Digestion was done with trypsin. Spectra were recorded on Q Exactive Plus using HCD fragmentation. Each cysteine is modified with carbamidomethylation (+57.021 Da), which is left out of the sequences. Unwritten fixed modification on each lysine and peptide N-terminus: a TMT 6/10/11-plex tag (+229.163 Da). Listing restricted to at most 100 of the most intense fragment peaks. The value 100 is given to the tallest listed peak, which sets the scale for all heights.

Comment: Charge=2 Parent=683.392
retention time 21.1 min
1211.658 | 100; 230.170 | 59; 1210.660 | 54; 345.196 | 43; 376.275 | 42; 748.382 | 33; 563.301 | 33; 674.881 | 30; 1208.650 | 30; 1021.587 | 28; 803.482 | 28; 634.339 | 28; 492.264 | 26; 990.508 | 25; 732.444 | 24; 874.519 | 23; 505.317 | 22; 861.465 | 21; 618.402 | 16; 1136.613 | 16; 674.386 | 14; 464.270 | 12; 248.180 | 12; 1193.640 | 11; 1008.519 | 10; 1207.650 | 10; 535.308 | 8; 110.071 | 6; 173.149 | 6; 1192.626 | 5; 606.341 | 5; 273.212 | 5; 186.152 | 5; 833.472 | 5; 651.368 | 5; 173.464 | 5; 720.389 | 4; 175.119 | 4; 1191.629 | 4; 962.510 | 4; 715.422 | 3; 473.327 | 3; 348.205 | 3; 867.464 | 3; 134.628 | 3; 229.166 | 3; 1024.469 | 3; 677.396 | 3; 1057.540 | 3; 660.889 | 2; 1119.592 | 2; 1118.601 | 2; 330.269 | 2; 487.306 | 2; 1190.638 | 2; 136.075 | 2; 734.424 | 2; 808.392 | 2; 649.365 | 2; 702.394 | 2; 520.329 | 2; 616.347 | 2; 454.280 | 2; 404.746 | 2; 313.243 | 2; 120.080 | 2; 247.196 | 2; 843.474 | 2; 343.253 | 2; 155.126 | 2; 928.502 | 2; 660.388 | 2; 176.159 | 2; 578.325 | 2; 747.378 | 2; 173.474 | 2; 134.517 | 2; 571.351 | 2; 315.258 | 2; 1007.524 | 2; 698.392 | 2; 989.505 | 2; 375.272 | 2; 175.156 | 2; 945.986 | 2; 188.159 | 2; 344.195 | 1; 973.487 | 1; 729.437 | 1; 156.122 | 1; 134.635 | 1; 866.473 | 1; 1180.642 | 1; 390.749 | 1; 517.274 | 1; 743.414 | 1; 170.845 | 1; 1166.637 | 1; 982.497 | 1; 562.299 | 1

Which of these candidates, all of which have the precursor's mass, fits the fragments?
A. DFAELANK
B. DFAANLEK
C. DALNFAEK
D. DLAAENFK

Answer: B

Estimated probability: 99%
Ions assigned:
mz,ion
120.080,imm F
230.170,cleaved tag
345.196,b1
376.275,y1
464.270,a2
487.306,y2-H2O
492.264,b2
505.317,y2
535.308,a3
563.301,b3
606.341,a4
618.402,y3
634.339,b4
674.386,precursor-H2O(2+)
674.881,precursor-NH3(2+)
715.422,y4-NH3
720.389,a5
732.444,y4
748.382,b5
803.482,y5
833.472,a6
861.465,b6
874.519,y6
962.510,a7
973.487,b7-NH3
990.508,b7
1021.587,y7